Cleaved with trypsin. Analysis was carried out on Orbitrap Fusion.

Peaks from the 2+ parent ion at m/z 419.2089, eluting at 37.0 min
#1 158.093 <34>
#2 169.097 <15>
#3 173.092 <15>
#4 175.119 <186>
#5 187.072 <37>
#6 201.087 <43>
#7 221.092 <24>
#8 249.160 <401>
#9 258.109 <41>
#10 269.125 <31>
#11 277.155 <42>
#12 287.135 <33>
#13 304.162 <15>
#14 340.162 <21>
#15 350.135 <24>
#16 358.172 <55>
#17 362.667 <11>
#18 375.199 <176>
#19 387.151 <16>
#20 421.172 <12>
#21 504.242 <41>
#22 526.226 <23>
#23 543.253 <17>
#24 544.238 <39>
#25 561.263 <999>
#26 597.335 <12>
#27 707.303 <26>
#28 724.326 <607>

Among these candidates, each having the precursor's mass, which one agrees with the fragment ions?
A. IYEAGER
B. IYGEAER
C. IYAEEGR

B, peptide IYGEAER. Number of matched b and y ions: 6 for A, 8 for B and 5 for C.

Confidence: high
Identified fragments:
mz,ion
158.093,y1-NH3+
173.092,EA-CO internal
175.119,y1+
187.072,GE internal
201.087,EA internal
221.092,YG internal
249.160,a2+
258.109,GEA internal
277.155,b2+
287.135,y2-NH3+
304.162,y2+
350.135,YGE internal
358.172,y3-NH3+
362.667,y6++
375.199,y3+
387.151,GEAE internal
421.172,YGEA internal
504.242,y4+
543.253,y5-H2O+
544.238,y5-NH3+
561.263,y5+
707.303,y6-NH3+
724.326,y6+